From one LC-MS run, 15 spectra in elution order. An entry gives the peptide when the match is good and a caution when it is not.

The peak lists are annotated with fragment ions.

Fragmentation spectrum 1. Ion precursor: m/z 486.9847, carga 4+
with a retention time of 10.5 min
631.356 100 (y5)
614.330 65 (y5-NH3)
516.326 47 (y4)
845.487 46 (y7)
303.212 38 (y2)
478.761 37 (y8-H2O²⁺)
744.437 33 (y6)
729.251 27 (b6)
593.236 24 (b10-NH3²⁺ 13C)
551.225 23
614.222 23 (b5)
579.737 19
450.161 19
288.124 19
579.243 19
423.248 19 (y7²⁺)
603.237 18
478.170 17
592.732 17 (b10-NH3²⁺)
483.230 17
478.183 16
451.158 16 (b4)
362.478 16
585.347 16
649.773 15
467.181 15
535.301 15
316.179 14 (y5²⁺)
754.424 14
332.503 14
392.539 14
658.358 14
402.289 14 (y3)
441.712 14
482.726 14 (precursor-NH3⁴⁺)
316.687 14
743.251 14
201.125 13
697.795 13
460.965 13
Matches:
1. N[Ammonia-loss]HSEYDKNETIDNVKR, 0.70

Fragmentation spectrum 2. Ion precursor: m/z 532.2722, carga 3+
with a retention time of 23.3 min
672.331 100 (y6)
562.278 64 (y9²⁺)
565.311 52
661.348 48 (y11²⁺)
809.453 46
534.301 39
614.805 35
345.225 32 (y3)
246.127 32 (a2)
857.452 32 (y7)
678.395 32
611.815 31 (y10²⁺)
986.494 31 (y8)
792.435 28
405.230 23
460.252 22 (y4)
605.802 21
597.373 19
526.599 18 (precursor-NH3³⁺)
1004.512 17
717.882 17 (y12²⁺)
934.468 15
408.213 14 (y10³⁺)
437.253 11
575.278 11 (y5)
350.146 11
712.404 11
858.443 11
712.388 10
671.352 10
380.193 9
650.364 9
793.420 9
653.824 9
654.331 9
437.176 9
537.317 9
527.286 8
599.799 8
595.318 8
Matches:
1. C[Carbamidomethyl]LVVHEK[Carbamidomethyl]PDDLGR, 0.90

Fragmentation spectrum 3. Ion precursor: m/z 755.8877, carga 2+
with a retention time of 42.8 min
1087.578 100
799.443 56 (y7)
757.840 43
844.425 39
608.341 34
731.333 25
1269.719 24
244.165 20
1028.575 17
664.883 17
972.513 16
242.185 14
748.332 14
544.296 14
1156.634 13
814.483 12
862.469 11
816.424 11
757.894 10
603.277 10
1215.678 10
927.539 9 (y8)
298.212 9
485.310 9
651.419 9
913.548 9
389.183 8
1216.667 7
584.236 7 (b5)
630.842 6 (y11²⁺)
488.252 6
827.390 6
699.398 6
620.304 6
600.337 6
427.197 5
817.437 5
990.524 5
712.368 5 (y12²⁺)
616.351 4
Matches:
1. SYGFEKPSAIQQR, 0.85

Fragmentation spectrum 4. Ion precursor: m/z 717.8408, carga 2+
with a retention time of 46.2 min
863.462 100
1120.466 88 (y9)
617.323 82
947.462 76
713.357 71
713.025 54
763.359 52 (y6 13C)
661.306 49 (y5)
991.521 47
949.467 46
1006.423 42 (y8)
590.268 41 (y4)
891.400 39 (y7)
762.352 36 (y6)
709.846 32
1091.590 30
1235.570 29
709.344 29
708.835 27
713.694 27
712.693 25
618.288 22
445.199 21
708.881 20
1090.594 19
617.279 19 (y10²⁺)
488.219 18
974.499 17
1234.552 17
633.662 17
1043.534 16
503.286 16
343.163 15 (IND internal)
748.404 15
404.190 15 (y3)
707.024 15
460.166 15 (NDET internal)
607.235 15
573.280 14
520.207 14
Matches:
1. SLINDETAWNDR as its M+1 isotope, 0.99

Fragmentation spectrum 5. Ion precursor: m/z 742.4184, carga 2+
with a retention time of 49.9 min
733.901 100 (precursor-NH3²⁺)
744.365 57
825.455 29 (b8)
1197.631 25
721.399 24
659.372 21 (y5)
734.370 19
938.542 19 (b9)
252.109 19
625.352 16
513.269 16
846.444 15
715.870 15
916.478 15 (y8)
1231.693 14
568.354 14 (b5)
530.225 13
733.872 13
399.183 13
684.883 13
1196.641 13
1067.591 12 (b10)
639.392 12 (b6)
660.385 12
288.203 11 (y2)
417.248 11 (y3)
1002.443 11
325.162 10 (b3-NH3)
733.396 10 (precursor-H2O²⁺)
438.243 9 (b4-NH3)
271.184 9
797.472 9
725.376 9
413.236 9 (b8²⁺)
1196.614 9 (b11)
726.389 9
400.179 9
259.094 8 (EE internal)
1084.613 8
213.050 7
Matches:
1. RANLIAGEIEELR, 0.75

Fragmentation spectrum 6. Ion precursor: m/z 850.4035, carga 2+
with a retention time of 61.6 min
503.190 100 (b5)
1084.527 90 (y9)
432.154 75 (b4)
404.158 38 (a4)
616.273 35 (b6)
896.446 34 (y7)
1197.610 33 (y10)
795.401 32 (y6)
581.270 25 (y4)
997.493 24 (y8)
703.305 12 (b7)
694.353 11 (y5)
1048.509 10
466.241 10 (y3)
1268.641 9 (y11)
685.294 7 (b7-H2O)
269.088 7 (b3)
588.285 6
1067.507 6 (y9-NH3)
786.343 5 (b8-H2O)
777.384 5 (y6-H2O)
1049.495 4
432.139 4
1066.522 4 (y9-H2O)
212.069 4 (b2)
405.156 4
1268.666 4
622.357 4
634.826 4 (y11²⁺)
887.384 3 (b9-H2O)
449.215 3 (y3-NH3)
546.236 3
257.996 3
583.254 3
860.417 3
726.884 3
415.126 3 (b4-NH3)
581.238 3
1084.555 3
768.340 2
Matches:
1. N[Ammonia-loss]NGYAISTTTIDQYR, 0.35
2. NN[Ammonia-loss]GYAISTTTIDQYR, 0.35

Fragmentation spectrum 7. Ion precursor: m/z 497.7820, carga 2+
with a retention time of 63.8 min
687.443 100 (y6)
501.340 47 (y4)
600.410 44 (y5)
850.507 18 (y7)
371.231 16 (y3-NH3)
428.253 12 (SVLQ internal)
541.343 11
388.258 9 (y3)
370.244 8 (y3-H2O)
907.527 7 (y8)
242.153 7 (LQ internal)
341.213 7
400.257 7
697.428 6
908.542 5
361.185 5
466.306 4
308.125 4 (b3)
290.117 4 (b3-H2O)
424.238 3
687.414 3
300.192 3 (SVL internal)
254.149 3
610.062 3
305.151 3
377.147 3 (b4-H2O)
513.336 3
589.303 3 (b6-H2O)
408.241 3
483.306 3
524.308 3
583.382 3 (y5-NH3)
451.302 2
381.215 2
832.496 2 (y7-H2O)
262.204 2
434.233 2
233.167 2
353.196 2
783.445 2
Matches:
1. SGYSVLQLK, 0.99

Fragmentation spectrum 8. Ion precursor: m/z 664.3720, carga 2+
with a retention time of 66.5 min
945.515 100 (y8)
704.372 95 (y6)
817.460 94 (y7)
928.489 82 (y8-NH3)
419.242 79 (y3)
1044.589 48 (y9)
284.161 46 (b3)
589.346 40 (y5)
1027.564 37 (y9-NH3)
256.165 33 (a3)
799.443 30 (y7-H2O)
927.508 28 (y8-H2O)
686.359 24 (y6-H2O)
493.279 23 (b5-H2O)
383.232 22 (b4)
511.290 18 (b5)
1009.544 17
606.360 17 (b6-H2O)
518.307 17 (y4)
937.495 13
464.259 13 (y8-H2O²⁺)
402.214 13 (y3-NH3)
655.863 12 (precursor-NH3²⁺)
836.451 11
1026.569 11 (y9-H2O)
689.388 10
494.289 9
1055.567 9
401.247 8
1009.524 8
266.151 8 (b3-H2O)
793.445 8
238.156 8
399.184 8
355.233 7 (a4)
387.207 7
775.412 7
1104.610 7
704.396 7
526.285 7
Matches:
1. ST[Dehydrated]IVQIDAVPFR, 0.50
2. S[Dehydrated]TIVQIDAVPFR, 0.40

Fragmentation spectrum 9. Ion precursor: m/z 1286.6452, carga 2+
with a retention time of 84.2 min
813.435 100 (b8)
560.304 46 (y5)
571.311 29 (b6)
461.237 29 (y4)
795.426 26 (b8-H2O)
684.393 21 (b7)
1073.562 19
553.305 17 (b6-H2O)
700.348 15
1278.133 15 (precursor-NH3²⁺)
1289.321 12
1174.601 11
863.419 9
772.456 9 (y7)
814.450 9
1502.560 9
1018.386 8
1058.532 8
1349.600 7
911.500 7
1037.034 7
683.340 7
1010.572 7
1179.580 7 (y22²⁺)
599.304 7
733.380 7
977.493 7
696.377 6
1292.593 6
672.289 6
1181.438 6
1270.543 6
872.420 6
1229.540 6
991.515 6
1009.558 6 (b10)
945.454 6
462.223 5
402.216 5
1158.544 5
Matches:
1. LTVADALEPVQFN[Deamidated]DGDNIVVQGEK, 0.40
2. LTVADALEPVQ[Deamidated]FNDGDNIVVQGEK, 0.25
3. LTVADALEPVQFNDGDN[Deamidated]IVVQGEK, 0.15
4. LTVADALEPVQFNDGDNIVVQGEK as its M+1 isotope, 0.05

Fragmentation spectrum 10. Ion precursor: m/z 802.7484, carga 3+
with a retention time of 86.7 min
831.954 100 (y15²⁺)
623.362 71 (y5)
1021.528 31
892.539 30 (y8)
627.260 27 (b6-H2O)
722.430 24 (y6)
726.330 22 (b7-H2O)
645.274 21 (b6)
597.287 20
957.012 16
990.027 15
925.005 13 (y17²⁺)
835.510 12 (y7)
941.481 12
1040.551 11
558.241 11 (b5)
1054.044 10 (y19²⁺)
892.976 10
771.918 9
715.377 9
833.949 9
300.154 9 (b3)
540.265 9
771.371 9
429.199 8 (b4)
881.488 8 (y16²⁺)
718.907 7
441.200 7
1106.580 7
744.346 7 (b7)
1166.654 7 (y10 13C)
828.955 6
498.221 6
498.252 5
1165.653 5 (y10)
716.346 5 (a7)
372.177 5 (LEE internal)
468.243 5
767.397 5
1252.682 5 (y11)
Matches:
1. ADLEESVPE[Methyl]AVSC[Carbamidomethyl]LGIVPHTIR, 0.60

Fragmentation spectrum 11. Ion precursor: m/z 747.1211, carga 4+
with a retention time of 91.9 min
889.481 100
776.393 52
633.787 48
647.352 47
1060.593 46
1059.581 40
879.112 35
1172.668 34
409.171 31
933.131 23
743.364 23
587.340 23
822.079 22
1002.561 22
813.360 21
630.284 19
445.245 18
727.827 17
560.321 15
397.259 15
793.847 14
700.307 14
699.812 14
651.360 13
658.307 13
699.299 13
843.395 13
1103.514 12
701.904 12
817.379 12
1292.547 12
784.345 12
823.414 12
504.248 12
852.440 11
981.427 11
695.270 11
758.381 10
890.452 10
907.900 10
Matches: unknown

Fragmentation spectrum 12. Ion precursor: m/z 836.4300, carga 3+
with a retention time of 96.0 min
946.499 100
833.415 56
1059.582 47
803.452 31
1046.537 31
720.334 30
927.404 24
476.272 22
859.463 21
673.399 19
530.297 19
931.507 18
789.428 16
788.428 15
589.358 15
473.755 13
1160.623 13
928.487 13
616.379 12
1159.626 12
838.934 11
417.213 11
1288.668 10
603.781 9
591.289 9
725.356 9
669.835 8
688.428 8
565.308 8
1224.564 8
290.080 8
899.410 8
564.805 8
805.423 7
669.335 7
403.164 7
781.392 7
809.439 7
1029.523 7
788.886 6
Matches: no confident match

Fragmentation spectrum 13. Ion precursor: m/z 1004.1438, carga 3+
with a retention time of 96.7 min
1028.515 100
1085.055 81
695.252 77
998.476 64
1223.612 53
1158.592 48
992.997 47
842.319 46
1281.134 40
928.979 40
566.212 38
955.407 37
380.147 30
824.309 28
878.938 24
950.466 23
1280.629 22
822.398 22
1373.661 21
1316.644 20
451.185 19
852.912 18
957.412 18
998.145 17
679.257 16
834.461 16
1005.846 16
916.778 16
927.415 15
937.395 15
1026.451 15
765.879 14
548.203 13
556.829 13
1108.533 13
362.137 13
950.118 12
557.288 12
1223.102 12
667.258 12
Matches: unassigned

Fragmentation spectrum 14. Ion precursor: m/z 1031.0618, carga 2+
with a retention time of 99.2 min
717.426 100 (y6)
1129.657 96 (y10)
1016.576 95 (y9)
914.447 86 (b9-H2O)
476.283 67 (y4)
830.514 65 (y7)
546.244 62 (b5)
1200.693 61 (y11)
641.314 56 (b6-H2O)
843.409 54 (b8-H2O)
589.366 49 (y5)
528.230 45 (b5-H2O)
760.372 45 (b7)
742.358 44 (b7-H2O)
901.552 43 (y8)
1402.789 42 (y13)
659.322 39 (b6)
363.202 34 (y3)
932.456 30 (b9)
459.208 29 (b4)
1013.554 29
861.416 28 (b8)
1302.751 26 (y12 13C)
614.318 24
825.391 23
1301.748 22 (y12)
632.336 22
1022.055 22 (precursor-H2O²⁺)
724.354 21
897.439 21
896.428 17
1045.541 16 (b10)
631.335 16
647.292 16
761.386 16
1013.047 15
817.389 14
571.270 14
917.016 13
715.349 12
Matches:
1. TEIDSLTTALDALQILSSR[Methyl], 0.85

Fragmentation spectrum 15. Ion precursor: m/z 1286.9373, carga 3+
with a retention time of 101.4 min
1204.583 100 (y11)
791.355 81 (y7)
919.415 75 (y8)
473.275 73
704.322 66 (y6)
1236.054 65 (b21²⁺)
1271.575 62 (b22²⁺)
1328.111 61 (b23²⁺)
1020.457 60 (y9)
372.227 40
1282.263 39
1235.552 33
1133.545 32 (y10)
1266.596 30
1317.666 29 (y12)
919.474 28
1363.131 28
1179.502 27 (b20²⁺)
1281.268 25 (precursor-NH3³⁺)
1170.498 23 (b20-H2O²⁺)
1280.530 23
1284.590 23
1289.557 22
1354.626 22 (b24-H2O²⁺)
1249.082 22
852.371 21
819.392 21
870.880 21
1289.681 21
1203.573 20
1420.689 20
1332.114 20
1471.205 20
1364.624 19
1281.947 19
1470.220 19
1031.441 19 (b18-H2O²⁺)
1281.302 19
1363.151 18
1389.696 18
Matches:
1. YAFATFDRDNN[Deamidated]GTIDFTEFMLAIALTQSGDLDER, 0.70
2. YAFATFDRDN[Deamidated]NGTIDFTEFMLAIALTQSGDLDER, 0.10

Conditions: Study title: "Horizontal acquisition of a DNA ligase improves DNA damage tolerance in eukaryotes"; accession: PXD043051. The biological source of the sample is Adineta vaga. Recorded for this sample: material: whole animal soluble protein extract. Peptides were produced with trypsin as the protease. MS/MS acquired on timsTOF Pro.